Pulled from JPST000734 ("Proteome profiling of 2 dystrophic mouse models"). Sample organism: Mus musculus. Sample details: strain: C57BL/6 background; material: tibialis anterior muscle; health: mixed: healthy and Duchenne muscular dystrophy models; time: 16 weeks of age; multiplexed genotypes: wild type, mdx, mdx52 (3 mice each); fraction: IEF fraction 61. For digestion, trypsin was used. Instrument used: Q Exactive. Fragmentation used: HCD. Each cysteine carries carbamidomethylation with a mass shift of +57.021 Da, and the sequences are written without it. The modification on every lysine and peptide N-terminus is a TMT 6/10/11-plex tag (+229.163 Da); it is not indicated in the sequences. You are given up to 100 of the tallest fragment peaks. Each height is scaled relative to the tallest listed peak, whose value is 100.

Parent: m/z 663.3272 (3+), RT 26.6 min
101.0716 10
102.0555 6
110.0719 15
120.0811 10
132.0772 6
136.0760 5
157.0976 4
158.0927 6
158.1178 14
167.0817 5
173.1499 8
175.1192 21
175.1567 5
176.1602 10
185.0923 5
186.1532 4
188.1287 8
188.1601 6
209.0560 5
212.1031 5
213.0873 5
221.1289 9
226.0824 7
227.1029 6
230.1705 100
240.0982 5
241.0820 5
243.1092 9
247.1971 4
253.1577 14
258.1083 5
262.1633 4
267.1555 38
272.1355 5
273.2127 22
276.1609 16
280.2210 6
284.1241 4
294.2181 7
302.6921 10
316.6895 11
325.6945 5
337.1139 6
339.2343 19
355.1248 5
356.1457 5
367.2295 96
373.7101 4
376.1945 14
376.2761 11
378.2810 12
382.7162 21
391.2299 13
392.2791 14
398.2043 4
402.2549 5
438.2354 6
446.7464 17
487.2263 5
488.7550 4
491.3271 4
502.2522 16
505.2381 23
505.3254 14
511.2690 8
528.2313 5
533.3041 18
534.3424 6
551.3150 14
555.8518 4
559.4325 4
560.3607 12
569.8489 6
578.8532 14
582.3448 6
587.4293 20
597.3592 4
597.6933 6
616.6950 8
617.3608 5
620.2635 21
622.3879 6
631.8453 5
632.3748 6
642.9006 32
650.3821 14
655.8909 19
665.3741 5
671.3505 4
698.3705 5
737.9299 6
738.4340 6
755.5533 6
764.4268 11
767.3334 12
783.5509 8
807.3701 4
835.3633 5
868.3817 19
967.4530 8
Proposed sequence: HPSVNQEVTFDESNR (99%)
PTMs: only the fixed ones | Chemical formula: C81[13C]4H131N24[15N]O30 | Cleavages seen: 12 of 14 | Protein match: Metal transporter CNNM3 (Cnnm3, Q32NY4) | Protein's organism: Mus musculus | Precursor neutral mass: 1986.960 Da | Stretches of unproven order: P2-S3, S13-N14
Fragment assignments: 101.07 is imm Q | 102.06 is imm E | 110.07 is imm H | 120.08 is imm F | 157.10 is PS-CO internal | 158.09 is y1-NH3 | 167.08 is PS-H2O internal | 175.12 is y1 | 185.09 is PS internal | 230.17 is cleaved tag | 240.10 is QE-H2O internal | 243.11 is NQ internal | 258.11 is QE internal | 267.16 is b3-H2O^2+ | 272.14 is y2-NH3 | 276.16 is b3^2+ | 316.69 is b4-H2O^2+ | 325.69 is b4^2+ | 339.23 is a1 | 367.23 is b1 | 373.71 is b5-H2O^2+ | 376.19 is y3 | 382.72 is b5^2+ | 398.20 is PSVN internal | 438.24 is b6-NH3^2+ | 446.75 is b6^2+ | 487.23 is y4-H2O | 505.24 is y4 | 511.27 is b7^2+ | 533.30 is b3-H2O | 551.32 is b3 | 620.26 is y5 | 622.39 is a4 | 632.37 is b4-H2O | 650.38 is b4 | 764.43 is b5 | 767.33 is y6 | 868.38 is y7 | 967.45 is y8